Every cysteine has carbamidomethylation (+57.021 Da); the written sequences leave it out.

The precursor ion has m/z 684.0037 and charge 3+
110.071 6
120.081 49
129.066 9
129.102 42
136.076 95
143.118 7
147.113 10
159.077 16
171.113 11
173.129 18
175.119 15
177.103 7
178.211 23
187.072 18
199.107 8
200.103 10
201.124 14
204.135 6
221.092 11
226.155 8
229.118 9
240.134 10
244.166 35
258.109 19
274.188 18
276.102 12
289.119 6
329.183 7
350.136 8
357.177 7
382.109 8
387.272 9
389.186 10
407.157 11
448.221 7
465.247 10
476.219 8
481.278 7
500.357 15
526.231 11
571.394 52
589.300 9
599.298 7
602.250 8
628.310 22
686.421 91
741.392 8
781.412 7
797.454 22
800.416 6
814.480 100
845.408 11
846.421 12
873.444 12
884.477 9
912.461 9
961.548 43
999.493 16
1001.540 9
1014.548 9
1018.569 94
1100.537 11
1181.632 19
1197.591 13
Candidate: SIM[Oxidation]QLYTPTSGNIYFNGK
Confidence: confident, 99%
Mods: oxidation on M3; Mass error: +0.8 ppm; Backbone bonds with an ion: 12 of 17
Labelled peaks: 136.076 [immonium Y], 120.081 [immonium F], 129.102 [y1-H2O], 628.310 [y5], 173.129 [a2], 999.493 [y9], 201.124 [b2], 1197.591 [y11], 1100.537 [y10], 465.247 [y4], 147.113 [y1], 389.186 [int(IM[Oxidation]Q)], 912.461 [y8], 589.300 [b5], 741.392 [y6], 476.219 [b4], 599.298 [y11++], 448.221 [y4-NH3], 204.135 [y2]

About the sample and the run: The sample comes from Borreliella burgdorferi. Experimental condition: run type: fraction series; strain: B31-5A4; extract: total proteome, high pH reversed-phase fractionation; fraction: fraction 14.